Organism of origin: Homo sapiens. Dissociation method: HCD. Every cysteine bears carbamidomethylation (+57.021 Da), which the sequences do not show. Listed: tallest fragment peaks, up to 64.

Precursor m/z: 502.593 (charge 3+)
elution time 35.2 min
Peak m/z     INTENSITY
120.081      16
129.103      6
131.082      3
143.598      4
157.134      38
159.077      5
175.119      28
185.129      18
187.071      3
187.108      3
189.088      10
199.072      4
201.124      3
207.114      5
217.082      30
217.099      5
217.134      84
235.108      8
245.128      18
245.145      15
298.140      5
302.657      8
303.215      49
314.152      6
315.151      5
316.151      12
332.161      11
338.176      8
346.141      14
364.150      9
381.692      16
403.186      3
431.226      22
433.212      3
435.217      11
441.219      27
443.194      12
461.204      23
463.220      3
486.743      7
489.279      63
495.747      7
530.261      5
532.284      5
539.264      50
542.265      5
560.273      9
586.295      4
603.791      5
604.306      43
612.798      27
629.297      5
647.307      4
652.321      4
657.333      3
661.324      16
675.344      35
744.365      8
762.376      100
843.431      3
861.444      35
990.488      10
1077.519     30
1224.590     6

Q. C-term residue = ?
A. Arginine, i.e. R.

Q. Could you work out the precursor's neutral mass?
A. 1504.757 Da, found by subtracting 1.00728 from the m/z and multiplying the difference by 3.

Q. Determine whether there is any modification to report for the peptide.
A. The answer is no.

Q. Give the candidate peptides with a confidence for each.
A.
1) LAPFSEVSADGEKR [near certain]

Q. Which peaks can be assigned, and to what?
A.
175.12 → y1+
303.22 → y2+
489.28 → y4+
245.15 → y4++
604.31 → y5+
302.66 → y5++
675.34 → y6+
338.18 → y6++
762.38 → y7+
381.69 → y7++
861.44 → y8+
431.23 → y8++
990.49 → y9+
495.75 → y9++
1077.52 → y10+
539.26 → y10++
1224.59 → y11+
612.80 → y11++
661.32 → y12++
441.22 → y12+++
185.13 → b2+
143.60 → y2-NH3++
586.30 → y5-H2O+
657.33 → y6-H2O+
744.37 → y7-H2O+
843.43 → y8-H2O+
486.74 → y9-H2O++
530.26 → y10-H2O++
603.79 → y11-H2O++
652.32 → y12-H2O++
157.13 → a2+
131.08 → SA-CO internal
159.08 → SA internal
187.07 → AD internal
187.11 → VS internal
189.09 → SE-CO internal
199.07 → SE-H2O internal
207.11 → FS-CO internal
217.08 → SE internal
217.10 → FS-H2O internal
217.13 → PF-CO internal
235.11 → FS internal
245.13 → PF internal
298.14 → SEV-H2O internal
314.15 → PFS-H2O internal
316.15 → SEV internal
332.16 → PFS internal
346.14 → FSE-H2O internal
364.15 → FSE internal
403.19 → SEVS internal
461.20 → PFSE internal
463.22 → FSEV internal
560.27 → PFSEV internal
647.31 → PFSEVS internal
120.08 → imm. F